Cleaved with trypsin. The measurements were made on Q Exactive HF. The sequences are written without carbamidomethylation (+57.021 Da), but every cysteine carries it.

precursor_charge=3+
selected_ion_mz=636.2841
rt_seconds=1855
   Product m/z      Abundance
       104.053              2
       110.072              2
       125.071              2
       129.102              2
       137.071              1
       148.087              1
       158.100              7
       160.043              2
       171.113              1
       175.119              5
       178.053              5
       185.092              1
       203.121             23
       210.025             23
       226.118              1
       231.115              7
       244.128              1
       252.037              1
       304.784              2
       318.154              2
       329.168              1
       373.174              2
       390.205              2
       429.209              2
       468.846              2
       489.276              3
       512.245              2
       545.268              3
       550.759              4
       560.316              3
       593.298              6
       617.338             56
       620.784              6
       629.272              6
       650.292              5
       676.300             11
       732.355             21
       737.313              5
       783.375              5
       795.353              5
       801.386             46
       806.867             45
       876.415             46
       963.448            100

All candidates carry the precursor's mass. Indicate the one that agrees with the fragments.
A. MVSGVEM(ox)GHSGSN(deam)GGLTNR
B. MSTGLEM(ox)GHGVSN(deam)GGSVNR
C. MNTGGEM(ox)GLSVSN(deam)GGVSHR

Option A.

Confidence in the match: 0.99
Peak annotations: immonium M (104.053); immonium H (110.072); internal-GL (171.113); y1 (175.119); a2 (203.121); internal-VSG-H2O (226.118); b2 (231.115); internal-VSG (244.128); b3 (318.154); internal-SGVE (373.174); y3 (390.205); y11^2+ (550.759); y5 (560.316); y6 (617.338); y7 (732.355); y16^2+ (795.353); y8-H2O (801.386); y9 (876.415); y10 (963.448)